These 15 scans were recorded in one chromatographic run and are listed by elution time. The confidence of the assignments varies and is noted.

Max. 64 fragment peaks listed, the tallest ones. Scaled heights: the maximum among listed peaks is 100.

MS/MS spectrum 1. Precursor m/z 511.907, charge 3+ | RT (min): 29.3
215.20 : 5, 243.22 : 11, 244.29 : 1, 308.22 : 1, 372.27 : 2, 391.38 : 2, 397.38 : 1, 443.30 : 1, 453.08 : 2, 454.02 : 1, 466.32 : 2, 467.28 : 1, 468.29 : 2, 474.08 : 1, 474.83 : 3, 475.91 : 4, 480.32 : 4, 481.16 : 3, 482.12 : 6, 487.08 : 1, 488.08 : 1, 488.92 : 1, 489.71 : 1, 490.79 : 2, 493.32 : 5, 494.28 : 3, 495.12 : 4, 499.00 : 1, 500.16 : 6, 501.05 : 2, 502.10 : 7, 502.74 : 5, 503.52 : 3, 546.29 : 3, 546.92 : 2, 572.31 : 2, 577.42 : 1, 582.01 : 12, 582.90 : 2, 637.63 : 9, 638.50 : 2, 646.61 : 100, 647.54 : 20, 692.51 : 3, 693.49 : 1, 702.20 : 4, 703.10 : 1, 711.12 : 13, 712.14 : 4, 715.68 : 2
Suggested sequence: LEEAEKAADE[Carbamidomethyl]SER, probability 30%; or LEEAEKAAD[Carbamidomethyl]ESER, probability 25%; or LEEAEKAADESE[Carbamidomethyl]R, probability 5%; or LEEAE[Carbamidomethyl]KAADESER, probability 5%
Peak annotations under the best match: 391.38: y3, 692.51: y5, 546.29: y9++, 582.01: y10++, 646.61: y11++, 711.12: y12++, 243.22: b2, 372.27: b3, 637.63: y11-H2O++, 215.20: a2, 693.49: y5 13C

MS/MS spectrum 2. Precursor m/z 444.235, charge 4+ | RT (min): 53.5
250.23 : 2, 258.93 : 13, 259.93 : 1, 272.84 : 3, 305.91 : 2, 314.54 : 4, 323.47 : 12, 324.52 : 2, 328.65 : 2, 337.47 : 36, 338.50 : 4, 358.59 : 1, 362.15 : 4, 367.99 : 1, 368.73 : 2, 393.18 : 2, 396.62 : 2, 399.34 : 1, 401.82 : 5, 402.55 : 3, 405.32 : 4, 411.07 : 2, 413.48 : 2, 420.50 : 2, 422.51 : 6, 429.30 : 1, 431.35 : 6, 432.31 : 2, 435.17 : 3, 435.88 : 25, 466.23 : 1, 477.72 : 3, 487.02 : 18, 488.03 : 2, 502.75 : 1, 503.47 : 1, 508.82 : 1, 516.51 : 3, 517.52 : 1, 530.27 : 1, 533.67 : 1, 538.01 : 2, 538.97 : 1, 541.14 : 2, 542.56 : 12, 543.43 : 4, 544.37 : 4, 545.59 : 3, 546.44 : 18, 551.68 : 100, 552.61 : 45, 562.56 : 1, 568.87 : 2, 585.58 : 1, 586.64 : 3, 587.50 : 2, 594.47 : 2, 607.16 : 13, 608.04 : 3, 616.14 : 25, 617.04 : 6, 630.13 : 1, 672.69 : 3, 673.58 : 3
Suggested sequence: C[Carbamidomethyl]K[Methyl]QLEEEQQALQKK, probability 85%
Peak annotations: 258.93: y4++, 487.02: y8++, 551.68: y9++, 616.14: y10++, 431.35: b3, 337.47: b5++, 542.56: y9-H2O++, 607.16: y10-H2O++ or y10-NH3++, 432.31: b3 13C

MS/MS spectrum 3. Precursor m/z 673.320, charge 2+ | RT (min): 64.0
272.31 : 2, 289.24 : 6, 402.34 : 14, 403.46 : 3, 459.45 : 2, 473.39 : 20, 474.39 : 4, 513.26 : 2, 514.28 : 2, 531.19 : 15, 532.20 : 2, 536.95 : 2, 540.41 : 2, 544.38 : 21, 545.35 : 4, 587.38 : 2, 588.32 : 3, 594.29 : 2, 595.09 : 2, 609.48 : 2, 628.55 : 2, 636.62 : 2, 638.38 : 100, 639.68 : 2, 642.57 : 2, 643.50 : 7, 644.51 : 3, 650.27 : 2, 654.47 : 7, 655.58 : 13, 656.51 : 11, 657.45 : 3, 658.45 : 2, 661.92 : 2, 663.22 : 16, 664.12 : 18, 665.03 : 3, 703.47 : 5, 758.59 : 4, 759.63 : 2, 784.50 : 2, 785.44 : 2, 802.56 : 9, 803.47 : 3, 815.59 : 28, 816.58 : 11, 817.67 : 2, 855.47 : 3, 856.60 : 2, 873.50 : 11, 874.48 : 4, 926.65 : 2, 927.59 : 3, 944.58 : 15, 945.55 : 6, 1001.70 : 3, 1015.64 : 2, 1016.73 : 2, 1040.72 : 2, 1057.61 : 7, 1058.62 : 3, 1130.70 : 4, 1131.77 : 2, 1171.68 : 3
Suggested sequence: [Carbamidomethyl]-ASDAEGDVAALNR, probability 40%; or ASD[Carbamidomethyl]AEGDVAALNR, probability 20%; or ASDAE[Carbamidomethyl]GDVAALNR, probability 10%
Peak annotations under the best match: 289.24: y2, 473.39: y4, 544.38: y5, 643.50: y6, 758.59: y7, 815.59: y8, 944.58: y9, 1015.64: y10, 1130.70: y11, 531.19: b5, 588.32: b6, 703.47: b7, 802.56: b8, 873.50: b9, 1057.61: b11, 1171.68: b12, 927.59: y9-NH3, 784.50: b8-H2O, 785.44: b8-NH3, 855.47: b9-H2O, 402.34: b4 or y3, 474.39: y4 13C, 532.20: b5 13C, 545.35: y5 13C, 644.51: y6 13C, 759.63: y7 13C, 803.47: b8 13C, 816.58: y8 13C, 874.48: b9 13C, 945.55: y9 13C, 1016.73: y10 13C, 1058.62: b11 13C, 1131.77: y11 13C

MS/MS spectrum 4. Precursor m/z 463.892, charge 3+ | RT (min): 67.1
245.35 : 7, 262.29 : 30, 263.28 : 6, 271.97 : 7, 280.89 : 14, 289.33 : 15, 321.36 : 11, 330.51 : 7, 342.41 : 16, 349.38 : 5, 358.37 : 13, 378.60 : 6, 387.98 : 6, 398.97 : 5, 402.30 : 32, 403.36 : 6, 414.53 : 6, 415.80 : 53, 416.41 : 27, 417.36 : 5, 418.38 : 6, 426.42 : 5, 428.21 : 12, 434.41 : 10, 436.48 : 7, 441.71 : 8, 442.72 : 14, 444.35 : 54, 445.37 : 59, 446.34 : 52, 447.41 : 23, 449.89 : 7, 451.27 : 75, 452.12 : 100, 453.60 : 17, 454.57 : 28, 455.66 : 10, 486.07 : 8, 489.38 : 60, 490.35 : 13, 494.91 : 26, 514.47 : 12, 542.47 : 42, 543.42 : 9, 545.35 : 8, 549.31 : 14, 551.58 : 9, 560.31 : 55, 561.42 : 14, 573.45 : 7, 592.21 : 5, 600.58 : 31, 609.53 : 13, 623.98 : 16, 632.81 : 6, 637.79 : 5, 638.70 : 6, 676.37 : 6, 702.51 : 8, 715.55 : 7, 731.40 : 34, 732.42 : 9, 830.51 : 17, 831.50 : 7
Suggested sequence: ATD[Carbamidomethyl]AEADVASLNR, probability 35%; or ATDAEAD[Carbamidomethyl]VASLNR, probability 15%; or ATDAE[Carbamidomethyl]ADVASLNR, probability 10%; or [Carbamidomethyl]-ATDAEADVASLNR, probability 10%
Peak annotations under the best match: 289.33: y2, 402.30: y3, 489.38: y4, 560.31: y5, 280.89: y5++, 330.51: y6++, 387.98: y7++, 609.53: y11++, 545.35: b5, 731.40: b7, 830.51: b8, 415.80: b8++, 451.27: b9++, 494.91: b10++, 551.58: b11++, 542.47: b11-H2O++ or y5-H2O, 403.36: y3 13C, 490.35: y4 13C, 561.42: y5 13C, 732.42: b7 13C, 831.50: b8 13C

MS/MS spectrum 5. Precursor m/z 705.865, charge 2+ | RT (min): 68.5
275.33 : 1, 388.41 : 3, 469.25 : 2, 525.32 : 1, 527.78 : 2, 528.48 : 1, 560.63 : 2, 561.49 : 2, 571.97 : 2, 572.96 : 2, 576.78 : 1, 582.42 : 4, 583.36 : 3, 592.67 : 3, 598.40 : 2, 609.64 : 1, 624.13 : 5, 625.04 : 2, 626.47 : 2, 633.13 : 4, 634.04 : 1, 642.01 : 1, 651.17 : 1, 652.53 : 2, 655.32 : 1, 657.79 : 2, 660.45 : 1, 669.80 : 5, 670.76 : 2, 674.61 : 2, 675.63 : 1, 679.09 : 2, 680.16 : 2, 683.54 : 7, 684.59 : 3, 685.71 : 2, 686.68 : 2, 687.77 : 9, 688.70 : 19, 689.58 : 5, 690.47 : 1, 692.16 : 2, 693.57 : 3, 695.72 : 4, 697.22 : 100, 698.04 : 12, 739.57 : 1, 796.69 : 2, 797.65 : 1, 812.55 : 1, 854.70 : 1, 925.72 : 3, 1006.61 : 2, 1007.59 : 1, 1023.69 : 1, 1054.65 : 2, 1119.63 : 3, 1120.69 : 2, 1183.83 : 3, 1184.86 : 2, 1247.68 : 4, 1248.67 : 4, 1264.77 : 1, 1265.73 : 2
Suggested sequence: QVEEELTH[Carbamidomethyl]LQK, probability 60%; or QVEEE[Carbamidomethyl]LTHLQK, probability 15%
Peak annotations under the best match: 388.41: y3, 582.42: y4, 683.54: y5, 925.72: y7, 1183.83: y9, 592.67: y9++, 1006.61: b8-NH3, 1119.63: b9-NH3, 1247.68: b10-NH3, 697.22: p-H2O++, 684.59: y5 13C, 1007.59: b8-NH3 13C, 1120.69: b9-NH3 13C, 1184.86: y9 13C, 1248.67: b10-NH3 13C

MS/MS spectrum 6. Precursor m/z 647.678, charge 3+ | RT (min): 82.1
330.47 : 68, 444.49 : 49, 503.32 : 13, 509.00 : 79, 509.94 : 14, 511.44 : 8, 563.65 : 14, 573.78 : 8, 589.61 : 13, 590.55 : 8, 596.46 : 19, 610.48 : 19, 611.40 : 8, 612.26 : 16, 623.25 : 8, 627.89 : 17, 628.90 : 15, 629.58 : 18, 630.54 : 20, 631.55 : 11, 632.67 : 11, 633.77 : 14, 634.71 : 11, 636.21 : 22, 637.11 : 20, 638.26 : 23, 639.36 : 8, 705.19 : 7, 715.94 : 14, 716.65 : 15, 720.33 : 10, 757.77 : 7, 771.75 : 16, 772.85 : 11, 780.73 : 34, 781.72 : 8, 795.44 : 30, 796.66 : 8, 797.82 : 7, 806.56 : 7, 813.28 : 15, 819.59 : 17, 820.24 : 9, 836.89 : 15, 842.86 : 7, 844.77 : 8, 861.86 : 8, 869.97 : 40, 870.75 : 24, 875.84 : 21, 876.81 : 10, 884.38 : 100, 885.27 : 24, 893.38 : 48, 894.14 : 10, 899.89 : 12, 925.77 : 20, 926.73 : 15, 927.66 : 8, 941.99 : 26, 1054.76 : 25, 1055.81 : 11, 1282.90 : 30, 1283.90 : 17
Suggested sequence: RIQLVE[Carbamidomethyl]EELDRAQER, probability 60%; or RIQLVEE[Carbamidomethyl]ELDRAQER, probability 15%
Peak annotations under the best match: 503.32: y4, 330.47: y5++, 444.49: y7++, 509.00: y8++, 715.94: y11++, 836.89: y13++, 893.38: y14++, 511.44: b4, 610.48: b5, 925.77: b7, 1054.76: b8, 1282.90: b10, 720.33: b11++, 819.59: b13++, 884.38: b14++, 611.40: b5 13C, 926.73: b7 13C, 1055.81: b8 13C, 1283.90: b10 13C

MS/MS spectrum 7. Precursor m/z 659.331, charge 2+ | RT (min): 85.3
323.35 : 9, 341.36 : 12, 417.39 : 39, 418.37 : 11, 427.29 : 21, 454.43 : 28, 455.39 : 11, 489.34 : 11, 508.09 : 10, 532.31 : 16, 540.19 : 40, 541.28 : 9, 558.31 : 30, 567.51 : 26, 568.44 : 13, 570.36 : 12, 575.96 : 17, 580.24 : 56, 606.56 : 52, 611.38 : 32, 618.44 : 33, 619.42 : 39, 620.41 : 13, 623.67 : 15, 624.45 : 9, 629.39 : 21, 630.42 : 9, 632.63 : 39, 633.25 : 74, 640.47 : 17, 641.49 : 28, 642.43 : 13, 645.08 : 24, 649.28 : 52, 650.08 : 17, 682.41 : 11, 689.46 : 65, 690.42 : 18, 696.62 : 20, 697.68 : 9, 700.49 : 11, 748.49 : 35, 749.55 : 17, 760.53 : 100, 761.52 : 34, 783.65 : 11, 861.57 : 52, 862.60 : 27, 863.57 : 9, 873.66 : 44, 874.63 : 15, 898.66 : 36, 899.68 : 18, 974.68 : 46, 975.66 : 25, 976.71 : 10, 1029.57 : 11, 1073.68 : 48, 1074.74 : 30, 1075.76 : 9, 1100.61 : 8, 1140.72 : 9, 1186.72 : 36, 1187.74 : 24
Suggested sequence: EDSLLAAEEAAAK, probability 99%
Peak annotations: 489.34: y5, 618.44: y6, 689.46: y7, 760.53: y8, 873.66: y9, 1073.68: y11, 558.31: b5, 629.39: b6, 700.49: b7, 1029.57: b10, 1100.61: b11, 427.29: b4-H2O, 611.38: b6-H2O, 682.41: b7-H2O, 630.42: b6 13C, 690.42: y7 13C, 761.52: y8 13C, 874.63: y9 13C, 1074.74: y11 13C

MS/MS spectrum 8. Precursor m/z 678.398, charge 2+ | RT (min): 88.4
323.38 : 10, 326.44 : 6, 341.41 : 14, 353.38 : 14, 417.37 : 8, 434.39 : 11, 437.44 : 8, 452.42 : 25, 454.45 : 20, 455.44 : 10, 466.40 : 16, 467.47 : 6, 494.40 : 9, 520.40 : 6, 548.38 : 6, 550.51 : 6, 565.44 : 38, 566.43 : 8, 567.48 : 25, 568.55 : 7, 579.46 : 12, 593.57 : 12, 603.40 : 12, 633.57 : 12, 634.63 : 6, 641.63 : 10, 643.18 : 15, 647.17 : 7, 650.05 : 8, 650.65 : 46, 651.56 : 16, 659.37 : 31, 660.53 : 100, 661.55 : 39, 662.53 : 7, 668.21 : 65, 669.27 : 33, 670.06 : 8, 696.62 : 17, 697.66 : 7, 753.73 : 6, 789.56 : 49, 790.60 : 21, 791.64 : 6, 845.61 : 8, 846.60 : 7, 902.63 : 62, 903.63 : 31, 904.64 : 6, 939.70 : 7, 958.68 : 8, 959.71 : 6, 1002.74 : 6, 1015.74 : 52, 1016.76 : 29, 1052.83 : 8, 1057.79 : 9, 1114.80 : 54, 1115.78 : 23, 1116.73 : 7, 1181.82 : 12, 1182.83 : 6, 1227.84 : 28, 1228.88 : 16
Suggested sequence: KLVILEGE[Carbamidomethyl]LER, probability 75%
Peak annotations: 417.37: y3, 603.40: y4, 660.53: y5, 789.56: y6, 902.63: y7, 1015.74: y8, 1114.80: y9, 1227.84: y10, 341.41: b3, 454.45: b4, 567.48: b5, 696.62: b6, 753.73: b7, 939.70: b8, 1052.83: b9, 1181.82: b10, 323.38: b3-H2O, 437.44: b4-NH3, 550.51: b5-NH3, 568.55: b5 13C, 661.55: y5 13C, 697.66: b6 13C, 790.60: y6 13C, 903.63: y7 13C, 1016.76: y8 13C, 1115.78: y9 13C, 1182.83: b10 13C, 1228.88: y10 13C

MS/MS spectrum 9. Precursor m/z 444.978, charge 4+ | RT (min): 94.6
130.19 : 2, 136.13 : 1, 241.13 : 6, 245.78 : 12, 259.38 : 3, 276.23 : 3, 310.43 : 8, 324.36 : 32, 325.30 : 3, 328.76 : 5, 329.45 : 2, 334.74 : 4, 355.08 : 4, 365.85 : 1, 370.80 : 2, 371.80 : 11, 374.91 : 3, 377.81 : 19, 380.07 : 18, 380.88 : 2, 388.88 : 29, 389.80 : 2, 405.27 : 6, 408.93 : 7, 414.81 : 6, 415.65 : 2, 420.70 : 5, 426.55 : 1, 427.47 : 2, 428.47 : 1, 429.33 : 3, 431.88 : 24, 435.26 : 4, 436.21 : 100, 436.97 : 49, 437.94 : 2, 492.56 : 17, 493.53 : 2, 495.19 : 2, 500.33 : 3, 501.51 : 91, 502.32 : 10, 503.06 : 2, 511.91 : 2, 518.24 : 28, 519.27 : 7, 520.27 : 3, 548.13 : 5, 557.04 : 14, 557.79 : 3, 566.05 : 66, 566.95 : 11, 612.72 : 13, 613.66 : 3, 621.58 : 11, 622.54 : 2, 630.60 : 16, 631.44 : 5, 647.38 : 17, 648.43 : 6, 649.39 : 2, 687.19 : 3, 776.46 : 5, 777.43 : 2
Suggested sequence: unidentified

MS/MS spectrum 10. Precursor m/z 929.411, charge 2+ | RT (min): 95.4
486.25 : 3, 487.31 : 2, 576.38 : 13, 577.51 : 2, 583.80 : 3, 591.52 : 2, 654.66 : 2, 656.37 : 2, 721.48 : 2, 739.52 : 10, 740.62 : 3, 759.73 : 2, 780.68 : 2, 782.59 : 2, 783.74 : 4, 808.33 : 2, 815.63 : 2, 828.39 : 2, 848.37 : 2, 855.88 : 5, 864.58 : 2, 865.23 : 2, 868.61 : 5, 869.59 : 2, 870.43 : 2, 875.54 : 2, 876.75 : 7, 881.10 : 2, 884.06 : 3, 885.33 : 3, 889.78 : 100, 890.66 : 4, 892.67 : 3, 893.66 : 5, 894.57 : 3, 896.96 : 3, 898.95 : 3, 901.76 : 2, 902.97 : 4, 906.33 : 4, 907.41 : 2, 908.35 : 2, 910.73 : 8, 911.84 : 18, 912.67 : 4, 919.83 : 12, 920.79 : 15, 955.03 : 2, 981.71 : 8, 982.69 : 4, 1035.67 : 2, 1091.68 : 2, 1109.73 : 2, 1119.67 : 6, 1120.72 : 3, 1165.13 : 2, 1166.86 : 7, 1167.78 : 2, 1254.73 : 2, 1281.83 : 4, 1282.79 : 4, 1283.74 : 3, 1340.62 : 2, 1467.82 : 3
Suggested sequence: [Formyl]-TTC[Carbamidomethyl]WDGKLEYPTC[Carbamidomethyl]AK, probability 80%; or T[Formyl]TC[Carbamidomethyl]WDGKLEYPTC[Carbamidomethyl]AK, probability 5%
Peak annotations under the best match: 576.38: y5, 739.52: y6, 868.61: y7, 981.71: y8, 1166.86: y10, 1281.83: y11, 1467.82: y12, 865.23: y14++, 1119.67: b9, 1282.79: b10, 1254.73: a10, 920.79: p-H2O++, 740.62: y6 13C, 869.59: y7 13C, 982.69: y8 13C, 1120.72: b9 13C, 1167.78: y10 13C, 1283.74: b10 13C

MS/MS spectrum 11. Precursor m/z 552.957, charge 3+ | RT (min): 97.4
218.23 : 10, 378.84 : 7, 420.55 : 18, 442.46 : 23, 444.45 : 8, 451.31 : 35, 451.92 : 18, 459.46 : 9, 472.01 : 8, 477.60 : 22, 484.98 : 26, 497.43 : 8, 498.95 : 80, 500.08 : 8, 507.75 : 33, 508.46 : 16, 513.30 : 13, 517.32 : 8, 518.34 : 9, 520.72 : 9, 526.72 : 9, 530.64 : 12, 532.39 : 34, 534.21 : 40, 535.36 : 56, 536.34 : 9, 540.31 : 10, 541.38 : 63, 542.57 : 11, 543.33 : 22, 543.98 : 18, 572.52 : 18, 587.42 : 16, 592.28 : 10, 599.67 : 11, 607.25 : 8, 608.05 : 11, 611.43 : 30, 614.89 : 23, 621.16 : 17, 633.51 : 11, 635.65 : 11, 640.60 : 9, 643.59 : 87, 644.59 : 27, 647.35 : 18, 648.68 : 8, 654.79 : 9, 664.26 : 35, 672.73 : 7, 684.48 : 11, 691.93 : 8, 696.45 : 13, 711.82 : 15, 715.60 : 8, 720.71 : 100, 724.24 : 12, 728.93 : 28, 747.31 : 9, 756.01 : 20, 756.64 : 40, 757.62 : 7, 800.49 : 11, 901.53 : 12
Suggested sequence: SHD[Carbamidomethyl]TTSNTLAQLLAK, probability 25%; or [Carbamidomethyl]-SHDTTSNTLAQLLAK, probability 25%; or SH[Carbamidomethyl]DTTSNTLAQLLAK, probability 20%
Peak annotations under the best match: 218.23: y2, 444.45: y4, 572.52: y5, 643.59: y6, 756.64: y7, 378.84: y7++, 800.49: b7, 901.53: b8, 451.31: b8++, 507.75: b9++, 543.33: b10++, 664.26: b12++, 720.71: b13++, 756.01: b14++, 498.95: b9-H2O++, 644.59: y6 13C, 757.62: y7 13C

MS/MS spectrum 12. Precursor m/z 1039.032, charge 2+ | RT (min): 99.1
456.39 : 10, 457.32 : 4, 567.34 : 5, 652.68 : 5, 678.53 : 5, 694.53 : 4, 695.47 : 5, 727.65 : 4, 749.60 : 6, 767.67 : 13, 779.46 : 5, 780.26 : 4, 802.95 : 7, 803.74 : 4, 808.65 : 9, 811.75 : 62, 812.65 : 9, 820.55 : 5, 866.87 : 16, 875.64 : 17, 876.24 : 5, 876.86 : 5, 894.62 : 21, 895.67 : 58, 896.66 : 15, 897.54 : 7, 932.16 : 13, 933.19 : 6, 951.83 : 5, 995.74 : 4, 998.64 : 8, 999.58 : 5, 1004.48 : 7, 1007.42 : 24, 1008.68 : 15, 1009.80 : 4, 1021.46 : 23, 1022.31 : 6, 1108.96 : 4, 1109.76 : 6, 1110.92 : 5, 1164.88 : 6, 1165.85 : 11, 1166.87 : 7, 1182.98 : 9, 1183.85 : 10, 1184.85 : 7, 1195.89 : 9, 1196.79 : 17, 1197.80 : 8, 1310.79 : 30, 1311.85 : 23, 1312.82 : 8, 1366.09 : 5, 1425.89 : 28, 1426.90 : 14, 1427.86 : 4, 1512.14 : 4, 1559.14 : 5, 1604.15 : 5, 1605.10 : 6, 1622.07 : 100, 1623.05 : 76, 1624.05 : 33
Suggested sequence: LTLQPVDNSTISLQM[Oxidation]GTN[Deamidated]K, probability 90%; or LTLQPVDNSTISLQ[Deamidated]M[Oxidation]GTNK, probability 5%
Peak annotations under the best match: 567.34: y5, 695.47: y6, 808.65: y7, 895.67: y8, 1008.68: y9, 1109.76: y10, 1196.79: y11, 1310.79: y12, 1425.89: y13, 1622.07: y15, 811.75: y15++, 875.64: y16++, 932.16: y17++, 456.39: b4, 652.68: b6, 767.67: b7, 1182.98: b11, 678.53: y6-NH3, 866.87: y16-H2O++, 749.60: b7-H2O, 951.83: b9-NH3, 1164.88: b11-H2O, 1165.85: b11-NH3, 1366.09: b13-NH3, 457.32: b4 13C, 896.66: y8 13C, 1009.80: y9 13C, 1110.92: y10 13C, 1166.87: b11-NH3 13C, 1197.80: y11 13C, 1311.85: y12 13C, 1426.90: y13 13C, 1623.05: y15 13C

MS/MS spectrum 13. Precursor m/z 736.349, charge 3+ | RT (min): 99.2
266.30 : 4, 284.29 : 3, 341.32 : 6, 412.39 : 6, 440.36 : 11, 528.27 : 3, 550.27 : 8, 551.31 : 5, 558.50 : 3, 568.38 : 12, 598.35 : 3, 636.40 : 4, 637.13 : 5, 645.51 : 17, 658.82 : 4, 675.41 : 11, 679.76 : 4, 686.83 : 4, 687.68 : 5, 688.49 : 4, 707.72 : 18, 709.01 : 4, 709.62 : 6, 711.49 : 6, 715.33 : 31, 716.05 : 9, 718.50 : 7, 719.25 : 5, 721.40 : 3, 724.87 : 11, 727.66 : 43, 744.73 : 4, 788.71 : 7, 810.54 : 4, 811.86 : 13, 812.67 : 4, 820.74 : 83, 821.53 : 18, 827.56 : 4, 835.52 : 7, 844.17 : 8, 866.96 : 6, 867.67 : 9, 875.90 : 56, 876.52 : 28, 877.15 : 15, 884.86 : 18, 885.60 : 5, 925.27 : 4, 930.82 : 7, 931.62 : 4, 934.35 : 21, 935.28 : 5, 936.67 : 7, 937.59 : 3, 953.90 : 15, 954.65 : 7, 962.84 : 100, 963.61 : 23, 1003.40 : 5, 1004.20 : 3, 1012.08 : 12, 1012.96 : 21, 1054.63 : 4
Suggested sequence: SPVGVQPILNEHTFC[Trioxidation]VGM[Oxidation]SK, probability 70%
Peak annotations: 658.82: y11++, 715.33: y12++, 820.74: y14++, 884.86: y15++, 934.35: y16++, 962.84: y17++, 1012.08: y18++, 675.41: y18+++, 707.72: y19+++, 284.29: b3, 341.32: b4, 440.36: b5, 568.38: b6, 686.83: b13++, 885.60: b16++, 550.27: b6-H2O, 876.52: b16-H2O++, 811.86: y14-NH3++ or y14-H2O++, 953.90: y17-NH3++ or y17-H2O++

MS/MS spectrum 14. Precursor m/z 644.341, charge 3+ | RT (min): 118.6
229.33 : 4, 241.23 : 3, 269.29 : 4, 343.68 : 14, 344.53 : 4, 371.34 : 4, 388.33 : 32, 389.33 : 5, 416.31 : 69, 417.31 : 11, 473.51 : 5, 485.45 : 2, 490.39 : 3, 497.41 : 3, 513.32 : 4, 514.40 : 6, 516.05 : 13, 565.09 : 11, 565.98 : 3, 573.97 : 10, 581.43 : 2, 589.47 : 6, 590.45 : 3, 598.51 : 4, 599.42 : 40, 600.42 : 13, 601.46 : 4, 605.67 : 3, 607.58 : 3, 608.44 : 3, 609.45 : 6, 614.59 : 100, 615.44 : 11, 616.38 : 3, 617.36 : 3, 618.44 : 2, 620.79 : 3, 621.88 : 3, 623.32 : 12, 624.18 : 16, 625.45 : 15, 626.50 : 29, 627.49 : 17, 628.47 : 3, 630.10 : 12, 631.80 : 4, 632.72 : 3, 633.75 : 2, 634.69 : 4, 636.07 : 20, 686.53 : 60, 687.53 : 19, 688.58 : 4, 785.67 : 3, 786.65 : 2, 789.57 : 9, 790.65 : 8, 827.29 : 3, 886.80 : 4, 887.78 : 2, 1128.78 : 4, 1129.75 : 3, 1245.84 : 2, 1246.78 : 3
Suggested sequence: [Carbamidomethyl]-LFDSDPITVTVPVEVSR, probability 20%; or LFDSD[Carbamidomethyl]PITVTVPVEVSR, probability 10%; or LFD[Carbamidomethyl]SDPITVTVPVEVSR, probability 10%
Peak annotations under the best match: 490.39: y4, 589.47: y5, 686.53: y6, 343.68: y6++, 573.97: b10++, 1245.84: b11, 623.32: b11++, 565.09: b10-H2O++, 614.59: b11-H2O++, 687.53: y6 13C

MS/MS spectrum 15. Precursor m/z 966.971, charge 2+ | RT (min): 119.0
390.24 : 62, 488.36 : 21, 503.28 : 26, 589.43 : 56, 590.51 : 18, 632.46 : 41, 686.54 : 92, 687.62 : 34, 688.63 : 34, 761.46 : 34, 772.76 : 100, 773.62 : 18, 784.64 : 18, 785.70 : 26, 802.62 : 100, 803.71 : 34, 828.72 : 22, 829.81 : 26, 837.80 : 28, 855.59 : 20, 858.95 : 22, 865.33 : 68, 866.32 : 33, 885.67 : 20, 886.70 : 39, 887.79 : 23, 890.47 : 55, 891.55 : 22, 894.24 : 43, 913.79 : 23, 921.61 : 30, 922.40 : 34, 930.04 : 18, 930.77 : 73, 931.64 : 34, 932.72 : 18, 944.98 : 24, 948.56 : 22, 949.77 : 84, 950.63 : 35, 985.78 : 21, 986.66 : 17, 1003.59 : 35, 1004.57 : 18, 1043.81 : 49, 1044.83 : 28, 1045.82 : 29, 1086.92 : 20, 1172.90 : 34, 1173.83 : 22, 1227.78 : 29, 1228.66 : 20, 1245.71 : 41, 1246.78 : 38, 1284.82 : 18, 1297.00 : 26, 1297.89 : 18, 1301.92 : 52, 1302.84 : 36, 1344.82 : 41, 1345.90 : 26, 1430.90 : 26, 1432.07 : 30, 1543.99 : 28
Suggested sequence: [Carbamidomethyl]-C[Carbamidomethyl]GDLEEELKNVTNNLK, probability 55%; or C[Carbamidomethyl]GD[Carbamidomethyl]LEEELKNVTNNLK, probability 20%
Peak annotations under the best match: 488.36: y4, 589.43: y5, 802.62: y7, 930.77: y8, 1043.81: y9, 1172.90: y10, 1301.92: y11, 1430.90: y12, 1543.99: y13, 772.76: y13++, 390.24: b3, 503.28: b4, 632.46: b5, 761.46: b6, 890.47: b7, 1003.59: b8, 1245.71: b10, 1344.82: b11, 894.24: b15++, 784.64: y7-H2O, 1284.82: y11-NH3, 1227.78: b10-H2O, 590.51: y5 13C, 803.71: y7 13C, 891.55: b7 13C, 931.64: y8 13C, 1004.57: b8 13C, 1044.83: y9 13C, 1173.83: y10 13C, 1246.78: b10 13C, 1302.84: y11 13C, 1345.90: b11 13C

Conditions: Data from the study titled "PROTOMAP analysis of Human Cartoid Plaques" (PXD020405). Sample source (organism): Homo sapiens. Sample details: material: carotid atherosclerotic plaque tissue; clinical group: carotid atherosclerosis; method: SDS-PAGE in-gel tryptic digest, label-free LC-MS/MS; fraction: gel band 14. Digestion of the proteins employed trypsin. The spectra were recorded with CID fragmentation. Fragment m/z values are accurate only to about 0.5.